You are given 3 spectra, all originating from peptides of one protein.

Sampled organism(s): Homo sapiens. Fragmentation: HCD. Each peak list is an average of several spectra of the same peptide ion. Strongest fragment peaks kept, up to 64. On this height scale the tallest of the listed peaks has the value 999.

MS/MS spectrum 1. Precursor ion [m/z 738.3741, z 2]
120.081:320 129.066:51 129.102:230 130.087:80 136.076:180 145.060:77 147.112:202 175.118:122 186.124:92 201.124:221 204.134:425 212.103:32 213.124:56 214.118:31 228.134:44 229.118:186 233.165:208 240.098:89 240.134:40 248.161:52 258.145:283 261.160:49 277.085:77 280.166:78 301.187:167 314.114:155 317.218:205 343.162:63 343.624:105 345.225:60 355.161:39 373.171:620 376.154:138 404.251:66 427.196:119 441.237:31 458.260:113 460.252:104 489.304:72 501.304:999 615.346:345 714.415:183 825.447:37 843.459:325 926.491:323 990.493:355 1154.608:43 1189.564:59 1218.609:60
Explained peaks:
mz,ion
129.10,y1-H2O+
130.09,y1-NH3+
145.06,b2+
147.11,y1+
186.12,y2-H2O+
201.12,internal SL
204.13,y2+
212.10,internal NP
214.12,internal VN
229.12,internal LD
240.13,b3-H2O+
258.15,b3+
277.09,internal M[+15.9949]E
317.22,y3+
343.16,internal EVN
355.16,b4-H2O+
373.17,b4+
376.15,internal DIM[+15.9949]
404.25,y4+
501.30,y5+
615.35,y6+
714.42,y7+
825.45,y8-H2O+
843.46,y8+
926.49,y9-CH4SO+
990.49,y9+
1154.61,y11-CH4SO+
1218.61,y11+
Best hit: SGLDIM[+15.9949]EVNPSLGK (near certain)

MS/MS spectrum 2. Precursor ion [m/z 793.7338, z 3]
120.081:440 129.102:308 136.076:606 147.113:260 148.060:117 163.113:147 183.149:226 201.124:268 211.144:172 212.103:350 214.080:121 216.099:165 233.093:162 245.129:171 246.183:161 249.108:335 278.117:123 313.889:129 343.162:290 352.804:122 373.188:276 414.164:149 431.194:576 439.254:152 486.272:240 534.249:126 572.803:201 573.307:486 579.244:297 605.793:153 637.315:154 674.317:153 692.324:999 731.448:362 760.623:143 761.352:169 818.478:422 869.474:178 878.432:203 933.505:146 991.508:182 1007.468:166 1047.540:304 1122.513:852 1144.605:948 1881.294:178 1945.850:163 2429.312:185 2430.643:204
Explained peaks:
mz,ion
120.08,imm. F
129.10,y1-H2O+
136.08,imm. Y
147.11,y1+
183.15,internal LP-CO
211.14,internal LP
212.10,internal PN
245.13,internal PF
246.18,y2+
373.19,internal PFQ
414.16,internal PNDS
431.19,internal PFAD
486.27,internal PFQI
572.80,y10++
579.24,b5+
674.32,b6-H2O+
692.32,b6+
731.45,y6+
818.48,y7+
933.51,y8+
1007.47,b9+
1047.54,y9+
1122.51,b10+
1144.61,y10+
Best hit: KDYGDLPFADIPNDSPFQIVK (near certain)

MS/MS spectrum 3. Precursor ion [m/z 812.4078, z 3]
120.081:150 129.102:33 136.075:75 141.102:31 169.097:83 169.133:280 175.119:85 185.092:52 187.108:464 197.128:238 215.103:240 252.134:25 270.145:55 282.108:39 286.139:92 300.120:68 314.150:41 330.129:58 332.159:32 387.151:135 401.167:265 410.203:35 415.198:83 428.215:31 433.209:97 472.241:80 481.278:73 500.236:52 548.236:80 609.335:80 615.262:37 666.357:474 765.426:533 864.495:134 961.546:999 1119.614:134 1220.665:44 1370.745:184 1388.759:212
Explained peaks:
mz,ion
120.08,imm. F
136.08,imm. Y
141.10,internal PA-CO
169.10,internal PA
169.13,internal PV-CO
175.12,y1+
185.09,internal PS
187.11,a2+
197.13,internal PV
215.10,b2+
252.13,internal TPA-H2O
270.15,internal TPA
282.11,internal DPS-H2O
286.14,internal DGL
300.12,internal DPS
314.15,internal PSF-H2O
330.13,b3+
332.16,internal PSF
387.15,b4+
401.17,internal DGLD
428.22,internal PATGT
433.21,internal PSFT
472.24,a5+
481.28,y9++
500.24,b5+
609.34,y5+
615.26,b6+
666.36,y6+
765.43,y7+
864.50,y8+
961.55,y9+
1119.61,y11+
1220.67,y12+
1370.75,y14-H2O+
1388.76,y14+
Best hit: DVDGLDPSFTPATGTPVVGGLTYR (near certain)

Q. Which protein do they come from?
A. Arginase-1 (ARG1, P05089).

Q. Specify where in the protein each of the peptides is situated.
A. KDYGDLPFADIPNDSPFQIVK (48-68), DVDGLDPSFTPATGTPVVGGLTYR (232-255), SGLDIMEVNPSLGK (271-284).

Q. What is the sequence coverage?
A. They cover 59 of 322 residues (18%).